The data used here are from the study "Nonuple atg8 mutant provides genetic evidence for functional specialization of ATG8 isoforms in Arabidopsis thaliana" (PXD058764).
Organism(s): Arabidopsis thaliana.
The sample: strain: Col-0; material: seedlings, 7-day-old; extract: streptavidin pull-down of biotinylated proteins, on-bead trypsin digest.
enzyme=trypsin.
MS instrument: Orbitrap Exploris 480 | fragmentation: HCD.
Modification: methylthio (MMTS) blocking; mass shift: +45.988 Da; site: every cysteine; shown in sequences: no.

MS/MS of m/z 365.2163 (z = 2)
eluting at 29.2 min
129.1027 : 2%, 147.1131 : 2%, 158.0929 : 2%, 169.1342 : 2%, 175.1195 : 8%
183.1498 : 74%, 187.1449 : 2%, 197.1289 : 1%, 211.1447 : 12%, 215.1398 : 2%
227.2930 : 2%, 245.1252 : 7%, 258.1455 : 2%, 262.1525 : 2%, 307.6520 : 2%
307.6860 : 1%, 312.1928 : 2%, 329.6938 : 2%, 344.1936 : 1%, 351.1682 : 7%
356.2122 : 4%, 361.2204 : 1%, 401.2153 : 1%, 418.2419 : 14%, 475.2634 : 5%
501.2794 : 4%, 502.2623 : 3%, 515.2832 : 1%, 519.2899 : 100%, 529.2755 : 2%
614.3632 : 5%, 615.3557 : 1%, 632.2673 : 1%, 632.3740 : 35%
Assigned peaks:
y1 +R 175.12
y2 +S 262.15
y3 +V 361.22
y4 +G 418.24
y5 +T 519.29
y6 +I 632.37
b2 +PI 211.14
b3 +T 312.19
y1-NH3 158.09
y2-NH3 245.13
y3-NH3 344.19
y4-NH3 401.22
y5-H2O 501.28
y5-NH3 502.26
y6-H2O 614.36
y6-H2O++ 307.69
a2 183.15
parent-H2O++ 356.21
internal IT-CO 187.14
internal IT-H2O 197.13
internal IT 215.14
internal TGV 258.15
Peptide call: PITGVSR, very high, 99%
PTMs: none; Monoisotopic mass: 728.4181 Da; Bonds covered: 6 of 6; Neutral mass: 728.418 Da; Order not shown by the fragments: none